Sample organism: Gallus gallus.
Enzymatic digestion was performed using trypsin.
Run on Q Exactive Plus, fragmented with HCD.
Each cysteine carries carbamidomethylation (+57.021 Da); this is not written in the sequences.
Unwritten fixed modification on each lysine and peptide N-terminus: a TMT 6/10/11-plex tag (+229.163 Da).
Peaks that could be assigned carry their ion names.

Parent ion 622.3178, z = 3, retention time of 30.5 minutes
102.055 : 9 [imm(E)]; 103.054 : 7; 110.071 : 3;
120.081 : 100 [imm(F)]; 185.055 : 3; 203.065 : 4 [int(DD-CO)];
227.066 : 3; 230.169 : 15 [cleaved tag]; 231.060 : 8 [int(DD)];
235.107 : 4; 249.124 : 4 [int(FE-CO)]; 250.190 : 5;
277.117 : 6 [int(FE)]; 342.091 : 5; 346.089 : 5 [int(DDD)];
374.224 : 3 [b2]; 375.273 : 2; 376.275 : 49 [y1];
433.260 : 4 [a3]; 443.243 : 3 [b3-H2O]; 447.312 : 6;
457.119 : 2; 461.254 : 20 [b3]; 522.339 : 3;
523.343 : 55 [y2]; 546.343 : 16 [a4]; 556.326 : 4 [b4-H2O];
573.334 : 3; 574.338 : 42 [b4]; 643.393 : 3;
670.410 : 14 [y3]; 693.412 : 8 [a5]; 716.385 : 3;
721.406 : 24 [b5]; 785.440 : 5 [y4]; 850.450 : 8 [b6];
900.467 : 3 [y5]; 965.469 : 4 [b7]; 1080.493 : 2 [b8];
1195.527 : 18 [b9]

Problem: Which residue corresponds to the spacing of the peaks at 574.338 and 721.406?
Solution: Observed difference: 147.068. Matching residue: phenylalanine (F). Residue mass: 147.068.

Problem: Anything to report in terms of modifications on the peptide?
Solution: No, nothing to report.

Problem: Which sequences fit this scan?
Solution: GSSLFEDDDFFK (very high, 99%)

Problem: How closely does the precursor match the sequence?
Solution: theoretical_mz=622.3172; error=+1.0 ppm.

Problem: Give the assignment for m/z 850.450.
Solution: m/z 850.450 is identified as b6, representing the first 6 residues (GSSLFE), charge 1+.